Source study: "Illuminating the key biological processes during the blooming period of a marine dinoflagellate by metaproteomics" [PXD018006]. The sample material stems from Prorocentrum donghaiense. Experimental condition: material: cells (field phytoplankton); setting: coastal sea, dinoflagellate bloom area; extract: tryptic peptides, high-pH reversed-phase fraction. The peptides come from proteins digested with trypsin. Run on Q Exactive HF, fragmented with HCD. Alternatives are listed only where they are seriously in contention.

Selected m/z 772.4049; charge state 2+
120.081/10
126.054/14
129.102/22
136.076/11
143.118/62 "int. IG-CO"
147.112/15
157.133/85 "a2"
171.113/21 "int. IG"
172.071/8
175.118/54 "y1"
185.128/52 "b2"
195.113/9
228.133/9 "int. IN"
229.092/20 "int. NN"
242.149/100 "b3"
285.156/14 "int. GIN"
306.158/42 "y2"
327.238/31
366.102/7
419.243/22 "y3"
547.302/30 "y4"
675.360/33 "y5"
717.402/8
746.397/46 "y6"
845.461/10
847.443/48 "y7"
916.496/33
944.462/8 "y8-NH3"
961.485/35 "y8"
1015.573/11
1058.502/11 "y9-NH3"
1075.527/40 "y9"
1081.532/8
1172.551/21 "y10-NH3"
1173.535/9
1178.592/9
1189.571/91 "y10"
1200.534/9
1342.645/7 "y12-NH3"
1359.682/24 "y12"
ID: AIGINNNTAQQIMR
P(correct): 0.99
Other possibilities: nothing close
Modified residues: none
Elemental formula: C63H110N22O21S
Backbone bonds with an ion: 12 of 13
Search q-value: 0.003
Measured neutral mass: 1542.795 Da
Specificity: one end was not made by the enzyme
Residues whose order the peaks leave open: A1-I2